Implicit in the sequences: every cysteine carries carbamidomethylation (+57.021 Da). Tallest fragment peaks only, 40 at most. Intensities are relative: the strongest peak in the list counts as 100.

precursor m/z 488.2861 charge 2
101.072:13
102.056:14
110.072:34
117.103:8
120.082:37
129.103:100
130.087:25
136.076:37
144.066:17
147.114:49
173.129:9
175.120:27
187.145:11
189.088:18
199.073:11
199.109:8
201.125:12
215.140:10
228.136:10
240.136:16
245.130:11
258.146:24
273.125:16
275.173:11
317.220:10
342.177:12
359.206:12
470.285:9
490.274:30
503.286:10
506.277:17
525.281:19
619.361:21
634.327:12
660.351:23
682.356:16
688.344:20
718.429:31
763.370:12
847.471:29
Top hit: KEVLFPSR
Conf.: very high, 99%
Chemical formula: C45H74N12O12; Backbone bonds with an ion: 6 of 7; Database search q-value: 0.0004; Protein's organism: Candida albicans; Observed mass: 974.558 Da
Peak labels: immonium E (102.056); immonium F (120.082); y1 (175.120); b2-H2O (240.136); y4-NH3++ (245.130); b2 (258.146); y3-NH3 (342.177); y3 (359.206); y4 (506.277); y5 (619.361); y6 (718.429); y7 (847.471)

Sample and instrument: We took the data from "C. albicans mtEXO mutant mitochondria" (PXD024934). Sample from Candida albicans. Recorded for this sample: material: isolated mitochondria; extract: FASP trypsin digest. Proteolysis was carried out with trypsin. The spectra come from LTQ Orbitrap Elite, and fragmentation was by HCD.